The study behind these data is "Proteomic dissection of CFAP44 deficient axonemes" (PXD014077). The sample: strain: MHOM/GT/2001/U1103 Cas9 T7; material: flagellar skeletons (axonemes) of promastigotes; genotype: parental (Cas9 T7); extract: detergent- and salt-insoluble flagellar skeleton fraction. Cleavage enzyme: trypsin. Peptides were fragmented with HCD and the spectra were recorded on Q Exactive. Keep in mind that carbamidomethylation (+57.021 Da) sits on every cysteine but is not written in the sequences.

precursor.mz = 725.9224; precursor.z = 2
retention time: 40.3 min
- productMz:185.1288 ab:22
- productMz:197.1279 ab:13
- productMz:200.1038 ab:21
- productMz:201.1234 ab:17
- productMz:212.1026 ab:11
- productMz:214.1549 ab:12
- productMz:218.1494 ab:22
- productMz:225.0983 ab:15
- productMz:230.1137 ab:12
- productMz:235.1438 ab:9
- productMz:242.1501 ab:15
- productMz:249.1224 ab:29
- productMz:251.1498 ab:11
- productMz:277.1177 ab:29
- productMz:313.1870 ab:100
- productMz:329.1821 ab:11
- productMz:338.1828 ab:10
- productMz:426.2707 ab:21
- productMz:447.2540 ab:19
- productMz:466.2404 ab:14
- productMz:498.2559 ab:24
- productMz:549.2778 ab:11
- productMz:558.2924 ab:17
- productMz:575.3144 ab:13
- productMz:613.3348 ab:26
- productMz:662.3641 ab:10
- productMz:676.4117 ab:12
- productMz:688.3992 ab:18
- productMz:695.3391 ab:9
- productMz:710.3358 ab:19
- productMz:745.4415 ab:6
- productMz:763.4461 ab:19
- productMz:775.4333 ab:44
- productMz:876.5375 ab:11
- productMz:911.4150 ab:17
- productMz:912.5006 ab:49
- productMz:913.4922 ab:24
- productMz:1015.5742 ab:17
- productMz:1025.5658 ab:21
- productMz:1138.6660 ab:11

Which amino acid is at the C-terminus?
K, lysine.

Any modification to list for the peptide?
No, none to report.

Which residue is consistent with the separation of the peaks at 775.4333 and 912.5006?
The residue matching the gap of 137.0673 is histidine (H), residue mass 137.0589.

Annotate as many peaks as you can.
ion	m/z
y2 +AK	218.1494
y4 +TQ	447.2540
y5 +Q	575.3144
y6 +I	688.3992
y7 +S	775.4333
y8 +H	912.5006
y9 +L	1025.5658
y10 +L	1138.6660
b2 +LA	185.1288
b3 +Q	313.1870
b4 +L	426.2707
b6 +LH	676.4117
b7 +S	763.4461
b8 +I	876.5375
y2-NH3	201.1234
y3-NH3	329.1821
y5-NH3	558.2924
b7-H2O	745.4415
int AQ	200.1038
int QT-H2O	212.1026
int QL-CO	214.1549
int HS	225.0983
int QT	230.1137
int QL	242.1501
int LH	251.1498
int LHS	338.1828
int HSIQ	466.2404

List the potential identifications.
LAQLLHSIQTQAK (99%)

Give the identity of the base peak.
That's b3 at m/z 313.1870, in other words the first 3 residues (LAQ), charge 1+.

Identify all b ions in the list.
b2, b3, b4, b6, b7 and b8.

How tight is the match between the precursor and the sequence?
m/z calculated: 725.9225. Resulting error: -0.1 ppm.

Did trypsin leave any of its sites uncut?
None.